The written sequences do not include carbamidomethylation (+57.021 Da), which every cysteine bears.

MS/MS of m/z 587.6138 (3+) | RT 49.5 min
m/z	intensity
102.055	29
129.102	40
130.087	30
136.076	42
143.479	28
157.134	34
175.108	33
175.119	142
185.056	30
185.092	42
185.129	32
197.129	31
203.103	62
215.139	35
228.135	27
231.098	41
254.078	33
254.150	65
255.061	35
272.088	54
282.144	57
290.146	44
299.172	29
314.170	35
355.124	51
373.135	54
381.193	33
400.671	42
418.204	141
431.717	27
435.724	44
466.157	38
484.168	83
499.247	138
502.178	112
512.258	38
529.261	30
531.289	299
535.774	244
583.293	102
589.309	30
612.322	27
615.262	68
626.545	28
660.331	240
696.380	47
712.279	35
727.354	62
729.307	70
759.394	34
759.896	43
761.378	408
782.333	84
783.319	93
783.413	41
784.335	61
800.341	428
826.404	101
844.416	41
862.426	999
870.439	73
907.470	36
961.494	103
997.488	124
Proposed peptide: (+42.01)-DNTELNAVTTELQDR
Confidence in the match: 0.75
Observed mass: 1759.820 Da
Identified fragments:
862.426 → y7
800.341 → b7
761.378 → y6
531.289 → y4
660.331 → y5
175.119 → y1
418.204 → y3
502.178 → b4
961.494 → y8
783.319 → b7-NH3
782.333 → b7-H2O
484.168 → b4-H2O
729.307 → b6
615.262 → b5
203.103 → internal TT
373.135 → b3
272.088 → b2
355.124 → b3-H2O
290.146 → y2
185.092 → internal TT-H2O
844.416 → y7-H2O
231.098 → internal TE
255.061 → b2-NH3
712.279 → b6-NH3
254.078 → b2-H2O
381.193 → y6++
175.108 → internal TT-CO
299.172 → internal LNA
102.055 → Imm-E
228.135 → internal LN
431.717 → y7++

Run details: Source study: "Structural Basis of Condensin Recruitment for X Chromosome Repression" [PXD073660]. The sample derives from Caenorhabditis elegans. The study asks how the C. elegans dosage compensation condensin IDC is recruited to the X chromosomes and identifies SDC-3 as an adaptor binding the DPY-27 elbow. Purified recombinant condensin IDC subcomplexes and SDC-3 fragments were cross-linked with BS3 and analysed by cross-linking mass spectrometry to support cryo-EM structural modelling. The proteins were cleaved with trypsin. Tandem mass spectra were obtained on Orbitrap Ascend.